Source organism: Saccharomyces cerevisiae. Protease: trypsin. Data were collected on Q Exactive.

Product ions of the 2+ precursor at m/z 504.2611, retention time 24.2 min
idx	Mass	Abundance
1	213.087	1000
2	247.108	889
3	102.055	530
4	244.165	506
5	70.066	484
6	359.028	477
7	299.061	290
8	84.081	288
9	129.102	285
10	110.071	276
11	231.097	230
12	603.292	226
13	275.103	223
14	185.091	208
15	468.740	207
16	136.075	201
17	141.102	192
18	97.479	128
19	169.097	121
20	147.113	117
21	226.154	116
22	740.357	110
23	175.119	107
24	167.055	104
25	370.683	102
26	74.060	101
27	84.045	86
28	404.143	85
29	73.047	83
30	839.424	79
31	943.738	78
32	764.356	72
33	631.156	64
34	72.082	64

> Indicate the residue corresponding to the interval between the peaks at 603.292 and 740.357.
The residue matching the gap of 137.065 is histidine (H), residue mass 137.059.

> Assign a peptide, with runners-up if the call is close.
{"APVHTEEPK": "99%"}

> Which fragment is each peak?
102.055 imm. E | 244.165 y2 | 70.066 imm. P | 84.081 imm. K-NH3 | 129.102 y1-H2O | 110.071 imm. H | 603.292 y5 | 468.740 y8^2 | 141.102 a2 | 169.097 b2 | 147.113 y1 | 226.154 y2-H2O | 740.357 y6 | 370.683 y6^2 | 74.060 imm. T | 84.045 imm. E-H2O | 839.424 y7 | 764.356 b7 | 72.082 imm. V

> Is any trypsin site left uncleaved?
Missed cleavages: none.